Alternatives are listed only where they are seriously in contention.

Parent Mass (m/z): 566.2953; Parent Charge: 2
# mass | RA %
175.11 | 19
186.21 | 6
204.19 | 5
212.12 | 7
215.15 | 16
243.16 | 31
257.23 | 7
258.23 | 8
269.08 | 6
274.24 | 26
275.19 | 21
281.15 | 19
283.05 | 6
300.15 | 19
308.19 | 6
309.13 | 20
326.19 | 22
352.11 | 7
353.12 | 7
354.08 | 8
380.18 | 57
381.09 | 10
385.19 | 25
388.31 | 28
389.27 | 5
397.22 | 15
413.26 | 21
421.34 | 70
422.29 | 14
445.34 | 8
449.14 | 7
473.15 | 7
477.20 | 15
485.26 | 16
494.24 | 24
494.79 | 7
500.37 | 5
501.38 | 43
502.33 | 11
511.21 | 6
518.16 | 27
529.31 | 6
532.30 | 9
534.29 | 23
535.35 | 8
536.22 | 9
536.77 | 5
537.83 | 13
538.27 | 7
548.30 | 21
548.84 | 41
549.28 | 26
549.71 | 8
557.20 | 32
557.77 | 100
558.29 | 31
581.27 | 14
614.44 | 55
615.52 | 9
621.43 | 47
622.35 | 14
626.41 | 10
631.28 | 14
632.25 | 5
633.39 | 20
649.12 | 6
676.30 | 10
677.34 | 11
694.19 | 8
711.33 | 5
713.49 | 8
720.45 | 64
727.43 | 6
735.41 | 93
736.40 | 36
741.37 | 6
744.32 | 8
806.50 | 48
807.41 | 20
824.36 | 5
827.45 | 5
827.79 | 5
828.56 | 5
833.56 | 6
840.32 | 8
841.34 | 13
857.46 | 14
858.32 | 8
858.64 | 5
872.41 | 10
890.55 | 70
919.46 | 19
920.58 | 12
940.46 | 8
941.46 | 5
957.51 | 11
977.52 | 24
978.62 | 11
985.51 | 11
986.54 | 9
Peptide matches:
#1 GPGNANSLFVR (99%)
Mods: none | Chemical formula: C49H78N16O15 | Calculated mass: 1130.5833 Da | Mass error: -6.4 ppm | Share of listed intensity explained: 44% | Backbone bonds with an ion: 10 of 10 | Protein: Translocon-associated protein subunit beta (AB1Y20_020330, A0AB34JX24) | Protein positions: 63-73 | Taxon: Prymnesium parvum | Measured neutral mass: 1130.576 Da
Interpreted peaks:
parent-H2O^2 557.77
y6 735.41
y3 421.34
b5-NH3 380.18
y7 806.50
y5 621.43
y6 isotope 736.40
y2 274.24
b6-NH3 494.24
y9 977.52
y4 534.29
b4 326.19
y7 isotope 807.41
b4-NH3 309.13
y1 175.11
b5 397.22
b7-NH3 581.27
y5 isotope 622.35
y3 isotope 422.29
y10^2 537.83
y8 920.58
b10 957.51
y9 isotope 978.62
b5-NH3 isotope 381.09
b10-NH3 940.46
y4 isotope 535.35
b3 212.12
y2-NH3 257.23
b6 511.21
b4-H2O 308.19
b8 711.33
b10-NH3 isotope 941.46

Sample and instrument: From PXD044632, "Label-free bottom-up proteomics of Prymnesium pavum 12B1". The sample originates from Prymnesium parvum. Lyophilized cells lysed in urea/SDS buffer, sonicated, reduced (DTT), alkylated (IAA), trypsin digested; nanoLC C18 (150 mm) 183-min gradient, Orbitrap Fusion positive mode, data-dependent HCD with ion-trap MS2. The sample: strain: 12B1; material: lyophilized cell pellet; extract: tryptic peptides (urea/SDS lysate). Enzyme: trypsin. Tandem mass spectra were obtained on Orbitrap Fusion by means of CID fragmentation. Fragment masses are of low resolution, good to about 0.5 m/z.